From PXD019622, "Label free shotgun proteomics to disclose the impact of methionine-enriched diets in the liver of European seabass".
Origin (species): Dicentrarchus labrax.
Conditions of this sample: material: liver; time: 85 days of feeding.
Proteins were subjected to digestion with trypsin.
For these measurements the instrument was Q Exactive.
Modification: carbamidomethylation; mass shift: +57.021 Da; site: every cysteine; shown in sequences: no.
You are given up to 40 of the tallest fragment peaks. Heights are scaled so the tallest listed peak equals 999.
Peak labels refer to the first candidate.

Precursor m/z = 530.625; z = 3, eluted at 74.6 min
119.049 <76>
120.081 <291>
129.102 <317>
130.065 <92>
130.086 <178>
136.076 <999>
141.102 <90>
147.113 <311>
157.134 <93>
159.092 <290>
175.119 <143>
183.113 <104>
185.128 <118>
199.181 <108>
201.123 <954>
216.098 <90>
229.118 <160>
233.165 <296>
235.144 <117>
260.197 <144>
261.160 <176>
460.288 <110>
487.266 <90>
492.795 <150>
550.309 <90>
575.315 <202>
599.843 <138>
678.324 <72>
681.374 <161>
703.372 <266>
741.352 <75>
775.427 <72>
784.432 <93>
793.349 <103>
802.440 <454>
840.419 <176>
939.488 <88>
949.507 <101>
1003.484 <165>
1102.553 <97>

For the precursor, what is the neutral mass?
A neutral mass of 1588.853 Da follows from (m/z − 1.00728) × 3.

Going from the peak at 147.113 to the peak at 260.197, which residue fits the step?
The step is 113.084; leucine or isoleucine (L/I) has residue mass 113.084 and matches it.

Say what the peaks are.
147.11 is y1 +K, 260.20 is y2 +L, 492.80 is y9++, 550.31 is y10++ +D, 599.84 is y11++ +V, 681.37 is y12++ +Y, 229.12 is b2 +DL, 1003.48 is b9, 1102.55 is b10 +V, 129.10 is y1-H2O, 130.09 is y1-NH3, 201.12 is a2, 136.08 is imm(Y)

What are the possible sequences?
{"DLYVDGRPSVEVLK": 0.99}

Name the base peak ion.
m/z: 136.076 | Ion: imm(Y) | Description: the immonium ion of tyrosine